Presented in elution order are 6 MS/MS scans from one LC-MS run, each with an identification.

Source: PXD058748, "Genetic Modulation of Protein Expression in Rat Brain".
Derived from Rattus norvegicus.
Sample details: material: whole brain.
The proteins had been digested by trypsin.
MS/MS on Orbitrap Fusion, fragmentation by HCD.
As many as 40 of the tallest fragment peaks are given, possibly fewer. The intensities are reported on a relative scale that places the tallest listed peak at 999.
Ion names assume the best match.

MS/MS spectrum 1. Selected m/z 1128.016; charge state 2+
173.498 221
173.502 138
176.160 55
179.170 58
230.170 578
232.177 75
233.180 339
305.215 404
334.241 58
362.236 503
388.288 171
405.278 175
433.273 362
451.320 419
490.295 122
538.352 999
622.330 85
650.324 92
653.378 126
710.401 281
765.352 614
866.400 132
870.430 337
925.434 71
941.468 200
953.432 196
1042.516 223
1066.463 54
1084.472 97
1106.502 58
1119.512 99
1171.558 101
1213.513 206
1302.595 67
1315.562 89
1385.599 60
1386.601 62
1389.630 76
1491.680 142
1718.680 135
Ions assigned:
451.320 y(1)
538.352 y(2)
653.378 y(3)
710.401 y(4)
870.430 y(5)
941.468 y(6)
1042.516 y(7)
1171.558 y(8)
1302.595 y(9)
1389.630 y(10)
362.236 b(1)
433.273 b(2)
490.295 b(3)
650.324 b(4)
765.352 b(5)
866.400 b(6)
953.432 b(7)
1084.472 b(8)
1213.513 b(9)
1385.599 b(11)
1066.463 b(8)-H2O
334.241 a(1)
405.278 a(2)
622.330 a(4)
925.434 a(7)
1119.512 p-NH3^2
305.215 whole tag
1386.601 b(11) M+1
ID: (tmtpro)-GAGC(cam)DTSMETAC(cam)GDSK(tmtpro)
Assignment confidence: 0.99

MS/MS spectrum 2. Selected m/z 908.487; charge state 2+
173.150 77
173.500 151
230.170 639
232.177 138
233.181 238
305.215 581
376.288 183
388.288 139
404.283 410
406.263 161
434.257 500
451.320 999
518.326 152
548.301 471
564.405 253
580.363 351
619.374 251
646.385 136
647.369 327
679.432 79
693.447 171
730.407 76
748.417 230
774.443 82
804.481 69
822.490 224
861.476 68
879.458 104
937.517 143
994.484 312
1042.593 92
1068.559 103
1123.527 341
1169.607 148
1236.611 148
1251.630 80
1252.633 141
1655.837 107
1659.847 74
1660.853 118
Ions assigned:
451.320 y(1)
580.363 y(2)
693.447 y(3)
822.490 y(4)
937.517 y(5)
1068.559 y(6)
1169.607 y(7)
434.257 b(1)
548.301 b(2)
647.369 b(3)
748.417 b(4)
879.458 b(5)
994.484 b(6)
1123.527 b(7)
1236.611 b(8)
804.481 y(4)-H2O
730.407 b(4)-H2O
406.263 a(1)
619.374 a(3)
305.215 whole tag
ID: (tmtpro)-ENVTMDEIEK(tmtpro)
Assignment confidence: 0.99

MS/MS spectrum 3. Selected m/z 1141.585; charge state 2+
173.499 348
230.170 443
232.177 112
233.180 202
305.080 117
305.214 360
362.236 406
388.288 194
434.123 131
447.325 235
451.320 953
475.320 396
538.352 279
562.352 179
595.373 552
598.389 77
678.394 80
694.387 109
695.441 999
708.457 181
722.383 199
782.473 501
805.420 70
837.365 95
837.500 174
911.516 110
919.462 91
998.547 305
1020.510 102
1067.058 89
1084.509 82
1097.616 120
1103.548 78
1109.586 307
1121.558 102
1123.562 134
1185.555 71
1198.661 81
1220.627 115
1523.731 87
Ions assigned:
451.320 y(1)
598.389 y(2)
695.441 y(3)
782.473 y(4)
911.516 y(5)
998.547 y(6)
1097.616 y(7)
1198.661 y(8)
362.236 b(1)
475.320 b(2)
562.352 b(3)
722.383 b(4)
1084.509 b(7)
1185.555 b(8)
805.420 b(5)-CH4SO
919.462 b(6)-CH4SO
1020.510 b(7)-CH4SO
1121.558 b(8)-CH4SO
1220.627 b(9)-CH4SO
1523.731 b(12)-CH4SO
447.325 a(2)
694.387 a(4)
1109.586 p-CH4SO^2
305.214 whole tag
ID: (tmtpro)-GISC(cam)M(ox)NTTVSESPFK(tmtpro)
Assignment confidence: 0.99
Source protein: inorganic diphosphatase (Ppa1, Q499R7)
Organism: Rattus norvegicus

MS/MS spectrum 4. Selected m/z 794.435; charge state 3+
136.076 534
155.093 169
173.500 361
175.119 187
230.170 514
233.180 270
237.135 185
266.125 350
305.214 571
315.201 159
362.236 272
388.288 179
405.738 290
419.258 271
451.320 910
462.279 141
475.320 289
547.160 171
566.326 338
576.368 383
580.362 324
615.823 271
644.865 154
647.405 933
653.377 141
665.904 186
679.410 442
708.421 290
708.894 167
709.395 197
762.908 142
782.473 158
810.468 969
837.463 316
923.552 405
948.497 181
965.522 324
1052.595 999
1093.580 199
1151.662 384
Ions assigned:
451.320 y(1)
580.362 y(2)
708.421 y(3)
837.463 y(4)
965.522 y(5)
1093.580 y(6)
615.823 y(7)^2
362.236 b(1)
475.320 b(2)
576.368 b(3)
647.405 b(4)
810.468 b(5)
923.552 b(6)
1052.595 b(7)
1151.662 b(8)
644.865 b(9)^2
708.894 b(10)^2
948.497 y(5)-NH3
782.473 a(5)
237.135 int. VH
266.125 int. HQ
136.076 immonium Y
305.214 whole tag
709.395 b(10)^2 M+1
ID: (tmtpro)-GLTAYLEVHQQEQEK(tmtpro)
Assignment confidence: 0.99
Source protein: Rho family-interacting cell polarization regulator 1 (Ripor1, Q4FZU8)
Organism: Rattus norvegicus

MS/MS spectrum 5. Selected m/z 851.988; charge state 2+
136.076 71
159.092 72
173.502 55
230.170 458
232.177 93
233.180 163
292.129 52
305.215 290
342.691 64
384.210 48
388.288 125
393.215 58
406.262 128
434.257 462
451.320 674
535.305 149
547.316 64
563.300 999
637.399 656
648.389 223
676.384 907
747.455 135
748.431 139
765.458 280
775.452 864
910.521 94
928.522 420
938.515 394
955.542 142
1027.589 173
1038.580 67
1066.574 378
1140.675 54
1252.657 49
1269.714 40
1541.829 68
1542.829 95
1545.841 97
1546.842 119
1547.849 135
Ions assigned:
451.320 y(1)
637.399 y(2)
765.458 y(3)
928.522 y(4)
1027.589 y(5)
1140.675 y(6)
1269.714 y(7)
434.257 b(1)
563.300 b(2)
676.384 b(3)
775.452 b(4)
938.515 b(5)
1066.574 b(6)
1252.657 b(7)
748.431 y(3)-NH3
406.262 a(1)
535.305 a(2)
648.389 a(3)
747.455 a(4)
910.521 a(5)
1038.580 a(6)
292.129 int. YQ
136.076 immonium Y
159.092 immonium W
305.215 whole tag
ID: (tmtpro)-EEIVYQWK(tmtpro)
Assignment confidence: 0.99
Source protein: Gamma-aminobutyric acid receptor subunit gamma-2 (Gabrg2, P18508)
Organism: Rattus norvegicus

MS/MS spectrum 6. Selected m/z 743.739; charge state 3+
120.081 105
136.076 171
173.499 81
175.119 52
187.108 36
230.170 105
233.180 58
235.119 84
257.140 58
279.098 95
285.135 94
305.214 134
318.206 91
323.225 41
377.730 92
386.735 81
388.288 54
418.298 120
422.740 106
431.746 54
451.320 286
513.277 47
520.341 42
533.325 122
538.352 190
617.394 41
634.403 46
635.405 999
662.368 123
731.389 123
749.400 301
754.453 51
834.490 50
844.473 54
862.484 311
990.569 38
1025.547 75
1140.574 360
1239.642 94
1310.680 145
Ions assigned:
451.320 y(1)
538.352 y(2)
635.405 y(3)
318.206 y(3)^2
386.735 y(4)^2
990.569 y(6)
418.298 b(1)
533.325 b(2)
662.368 b(3)
749.400 b(4)
862.484 b(5)
1025.547 b(6)
1140.574 b(7)
1239.642 b(8)
1310.680 b(9)
520.341 y(2)-H2O
617.394 y(3)-H2O
754.453 y(4)-H2O
377.730 y(4)-H2O^2
731.389 b(4)-H2O
844.473 b(5)-H2O
834.490 a(5)
235.119 int. HP
257.140 int. FH-CO
279.098 int. YD
285.135 int. FH
120.081 immonium F
136.076 immonium Y
305.214 whole tag
ID: (tmtpro)-LDESIYDVAFHPSK(tmtpro)
Assignment confidence: 0.99
Source protein: Striatin-3 (Strn3, P58405)
Organism: Rattus norvegicus